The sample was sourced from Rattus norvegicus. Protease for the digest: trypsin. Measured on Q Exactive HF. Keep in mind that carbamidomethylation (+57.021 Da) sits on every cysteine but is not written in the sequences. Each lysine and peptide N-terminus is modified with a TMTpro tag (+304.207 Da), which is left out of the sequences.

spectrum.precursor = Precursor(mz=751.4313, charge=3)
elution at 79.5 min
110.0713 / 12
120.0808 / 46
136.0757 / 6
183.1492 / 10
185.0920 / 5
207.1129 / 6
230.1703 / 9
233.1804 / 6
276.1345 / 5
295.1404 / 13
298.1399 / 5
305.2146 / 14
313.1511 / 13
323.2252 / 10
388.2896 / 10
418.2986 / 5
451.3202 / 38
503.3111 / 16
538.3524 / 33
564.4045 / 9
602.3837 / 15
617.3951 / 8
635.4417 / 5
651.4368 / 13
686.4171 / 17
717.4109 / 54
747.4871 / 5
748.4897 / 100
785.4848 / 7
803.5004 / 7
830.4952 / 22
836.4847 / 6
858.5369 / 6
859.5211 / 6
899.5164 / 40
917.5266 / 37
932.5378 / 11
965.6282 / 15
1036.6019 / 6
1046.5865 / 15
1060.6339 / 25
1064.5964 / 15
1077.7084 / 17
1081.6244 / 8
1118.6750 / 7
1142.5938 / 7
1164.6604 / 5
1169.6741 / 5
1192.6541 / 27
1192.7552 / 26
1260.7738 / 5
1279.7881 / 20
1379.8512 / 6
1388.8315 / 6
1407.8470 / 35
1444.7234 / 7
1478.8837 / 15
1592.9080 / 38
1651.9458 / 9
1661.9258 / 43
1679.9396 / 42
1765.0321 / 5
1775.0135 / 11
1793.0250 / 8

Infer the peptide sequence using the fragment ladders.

The precursor ion (m/z 751.4313, charge 3+) has a neutral mass of 2251.272 Da.

y-ion series, C-terminus onward, starting at 19.018 (water plus a proton):
y1 451.3202: +432.3024 = K(+304.21)
y2 538.3524: +87.0322 = S
y3 651.4368: +113.0844 = L/I
y4 748.4897: +97.0529 = P
y ion 1060.6339: +312.1442 = residues left unassigned
MH+ minus the last y ion: 1191.65 = residues left unassigned

Start at 1.007 (a proton) and follow the b series from the N-terminus:
b2 503.3111: +502.3038 = possibly P + T, after taking off the terminal +304.21 (order not shown)
b3 602.3837: +99.0726 = V
b4 717.4109: +115.0272 = D
b5 830.4952: +113.0843 = L/I
b6 917.5266: +87.0314 = S
b7 1064.5964: +147.0698 = F
b8 1192.6541: +128.0577 = Q

Together the steps give <502.3038>VDLSFQ<312.1442>PLSK, with each open stretch written as its mass. Read L as L or I.

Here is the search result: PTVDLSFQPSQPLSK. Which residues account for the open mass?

Gap 502.3038 -> (tmtpro)-PT (502.308)
Gap 312.1442 -> PSQ (312.143)
Calculated mass 2251.271 Da; observed 2251.272 Da.

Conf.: secure
Matched peaks: imm(F) (120.0808), internal PS (185.0920), internal FQ (276.1345), internal QPS-H2O (295.1404), tag ion (305.2146), internal QPS (313.1511), y1 (451.3202), b2 (503.3111), y2 (538.3524), b3 (602.3837), y3 (651.4368), b4 (717.4109), y4 (748.4897), b5 (830.4952), y5-H2O (858.5369), y5-NH3 (859.5211), b6-H2O (899.5164), b6 (917.5266), a7 (1036.6019), b7-H2O (1046.5865), y7 (1060.6339), b7 (1064.5964), a8 (1164.6604), b8 (1192.6541)